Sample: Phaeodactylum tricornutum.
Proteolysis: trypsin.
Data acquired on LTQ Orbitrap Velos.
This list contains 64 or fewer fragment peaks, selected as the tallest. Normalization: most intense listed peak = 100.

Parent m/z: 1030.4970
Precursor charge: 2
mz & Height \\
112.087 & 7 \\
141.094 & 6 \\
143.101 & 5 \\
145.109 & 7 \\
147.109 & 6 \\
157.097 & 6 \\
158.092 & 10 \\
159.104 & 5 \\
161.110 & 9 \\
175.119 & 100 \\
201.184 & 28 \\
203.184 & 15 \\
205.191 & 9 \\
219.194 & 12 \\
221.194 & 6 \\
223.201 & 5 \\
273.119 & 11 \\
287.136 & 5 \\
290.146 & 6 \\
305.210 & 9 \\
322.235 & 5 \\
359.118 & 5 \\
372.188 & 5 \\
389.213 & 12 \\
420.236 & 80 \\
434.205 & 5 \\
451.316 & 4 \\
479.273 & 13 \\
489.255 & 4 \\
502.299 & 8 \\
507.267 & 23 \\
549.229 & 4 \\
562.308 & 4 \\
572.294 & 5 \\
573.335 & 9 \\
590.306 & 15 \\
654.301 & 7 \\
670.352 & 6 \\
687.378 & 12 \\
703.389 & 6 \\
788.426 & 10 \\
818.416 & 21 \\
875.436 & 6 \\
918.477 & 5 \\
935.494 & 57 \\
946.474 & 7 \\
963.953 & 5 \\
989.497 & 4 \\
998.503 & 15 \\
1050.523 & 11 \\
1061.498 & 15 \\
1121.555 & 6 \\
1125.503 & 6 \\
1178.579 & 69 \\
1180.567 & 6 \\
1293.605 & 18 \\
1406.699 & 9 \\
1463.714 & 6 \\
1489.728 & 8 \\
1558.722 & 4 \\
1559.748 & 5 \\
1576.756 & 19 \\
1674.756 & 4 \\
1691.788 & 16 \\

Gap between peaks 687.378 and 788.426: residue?
The spacing of 101.048 matches threonine (T), whose residue mass is 101.048.

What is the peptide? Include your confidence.
(+304.21)-DSM(+15.99)LDGADFTNAIVDR
P(correct): 99%

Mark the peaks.
y1 (175.119) | b1 (420.236) | y11 (1178.579) | y8 (935.494) | b2 (507.267) | b5-CH4SO (818.416) | y15-CH4SO (1576.756) | y12 (1293.605) | b8-CH4SO (1061.498) | precursor-CH4SO++ (998.503) | b3-CH4SO (590.306) | a2 (479.273) | y6 (687.378) | y3 (389.213) | y2-NH3 (273.119) | y9 (1050.523) | y1-NH3 (158.092) | y7 (788.426) | y5 (573.335) | whole tag (305.210) | y13 (1406.699) | y4 (502.299) | y14-CH4SO (1489.728) | b7-CH4SO (946.474) | immonium R-NH3 (112.087) | b3 (654.301) | y6-NH3 (670.352) | y2 (290.146) | b8 (1125.503) | y10 (1121.555) | b6-CH4SO (875.436) | b4-CH4SO (703.389) | TNA internal (287.136) | y3-NH3 (372.188) | FTNA internal (434.205) | DGAD internal (359.118)

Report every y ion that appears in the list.
y1, y2, y3, y4, y5, y6, y7, y8, y9, y10, y11, y12 and y13.